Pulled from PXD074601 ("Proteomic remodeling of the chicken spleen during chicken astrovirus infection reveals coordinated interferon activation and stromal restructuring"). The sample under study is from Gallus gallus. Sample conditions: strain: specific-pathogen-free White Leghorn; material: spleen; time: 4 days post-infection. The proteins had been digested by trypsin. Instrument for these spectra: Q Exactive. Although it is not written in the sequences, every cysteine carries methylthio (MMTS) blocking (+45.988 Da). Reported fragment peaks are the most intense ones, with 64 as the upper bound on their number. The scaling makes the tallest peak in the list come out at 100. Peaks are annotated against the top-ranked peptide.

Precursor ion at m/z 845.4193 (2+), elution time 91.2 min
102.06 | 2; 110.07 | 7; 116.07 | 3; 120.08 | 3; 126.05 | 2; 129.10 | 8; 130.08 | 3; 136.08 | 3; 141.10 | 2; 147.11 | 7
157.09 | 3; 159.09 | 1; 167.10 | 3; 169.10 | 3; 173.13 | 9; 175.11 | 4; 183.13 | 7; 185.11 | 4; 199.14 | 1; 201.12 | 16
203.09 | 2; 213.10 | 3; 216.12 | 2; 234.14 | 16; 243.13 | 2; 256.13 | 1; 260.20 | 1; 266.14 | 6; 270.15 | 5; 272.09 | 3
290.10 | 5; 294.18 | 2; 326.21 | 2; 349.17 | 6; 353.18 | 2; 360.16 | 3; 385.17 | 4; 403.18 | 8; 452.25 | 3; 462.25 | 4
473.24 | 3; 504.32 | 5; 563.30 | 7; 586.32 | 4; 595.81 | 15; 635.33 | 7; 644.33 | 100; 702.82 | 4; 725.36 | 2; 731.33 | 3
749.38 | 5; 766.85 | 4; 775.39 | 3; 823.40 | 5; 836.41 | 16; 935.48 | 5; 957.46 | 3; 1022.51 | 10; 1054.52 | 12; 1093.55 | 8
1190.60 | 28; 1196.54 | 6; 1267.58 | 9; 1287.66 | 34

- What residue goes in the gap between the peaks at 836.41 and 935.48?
  For a gap of 99.07, the match is valine (V), with residue mass 99.07.

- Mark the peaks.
  234.14: y2 +SK
349.17: y3 +D
462.25: y4 +L
563.30: y5 +T
749.38: y6 +W
836.41: y7 +S
935.48: y8 +V
1022.51: y9 +S
1093.55: y10 +A
1190.60: y11 +P
595.81: y11++
1287.66: y12 +P
644.33: y12++
201.12: b2 +IS
403.18: b4 +SD
635.33: y12-H2O++
385.17: b4-H2O
173.13: a2
141.10: internal PA-CO
169.10: internal PA
256.13: internal PAS
272.09: internal SSD-H2O
290.10: internal SSD
353.18: internal PPAS
452.25: internal PPASV
159.09: imm(W)

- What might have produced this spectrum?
  #1 ISSDPPASVSWTLDSK 0.99

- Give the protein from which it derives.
  Myosin light chain kinase, smooth muscle (Mylk, P11799), residues 1107 to 1122.

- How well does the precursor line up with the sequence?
  The mass error is -1.0 ppm, as the calculated m/z is 845.4201.